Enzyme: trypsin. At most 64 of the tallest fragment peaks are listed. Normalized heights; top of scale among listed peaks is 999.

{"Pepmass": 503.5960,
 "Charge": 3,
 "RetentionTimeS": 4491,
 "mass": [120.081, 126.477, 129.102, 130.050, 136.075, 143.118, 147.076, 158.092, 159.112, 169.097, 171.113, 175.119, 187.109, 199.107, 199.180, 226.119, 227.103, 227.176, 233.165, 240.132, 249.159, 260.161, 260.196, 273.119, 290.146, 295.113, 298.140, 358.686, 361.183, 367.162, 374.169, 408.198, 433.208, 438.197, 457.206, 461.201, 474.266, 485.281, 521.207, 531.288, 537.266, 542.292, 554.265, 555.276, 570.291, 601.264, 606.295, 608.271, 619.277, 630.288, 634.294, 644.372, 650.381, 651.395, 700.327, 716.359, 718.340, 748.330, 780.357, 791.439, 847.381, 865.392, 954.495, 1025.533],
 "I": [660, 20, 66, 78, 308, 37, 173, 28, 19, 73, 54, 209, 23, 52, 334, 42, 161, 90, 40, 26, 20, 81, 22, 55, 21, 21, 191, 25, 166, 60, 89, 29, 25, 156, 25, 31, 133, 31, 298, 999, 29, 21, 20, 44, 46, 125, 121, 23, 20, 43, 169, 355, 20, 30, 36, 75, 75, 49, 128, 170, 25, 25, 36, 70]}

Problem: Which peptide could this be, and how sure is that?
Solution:
1. VSAPEAYFLGLADR (prob. 99%)

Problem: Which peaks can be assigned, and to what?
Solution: 120.081 [F immonium], 136.075 [Y immonium], 143.118 [int. LG-28], 158.092 [y1-17], 159.112 [a2], 169.097 [b2-18], 171.113 [int. LG], 175.119 [y1], 187.109 [b2], 199.107 [int. PE-28], 227.103 [int. PE], 240.132 [b3-18], 273.119 [y2-17], 290.146 [y2], 298.140 [int. APE], 361.183 [y3], 461.201 [int. PEAY], 474.266 [y4], 531.288 [y5], 537.266 [b6-18], 555.276 [b6], 608.271 [int. PEAYF], 644.372 [y6], 700.327 [b7-18], 718.340 [b7], 791.439 [y7], 954.495 [y8], 1025.533 [y9]

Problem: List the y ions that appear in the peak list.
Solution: y1, y2, y3, y4, y5, y6, y7, y8 and y9.

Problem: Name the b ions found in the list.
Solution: b2, b6 and b7.

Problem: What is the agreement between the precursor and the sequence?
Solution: The theoretical value, m/z 503.5963, yields a relative error of -0.6 ppm.

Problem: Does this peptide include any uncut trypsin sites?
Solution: Zero missed sites.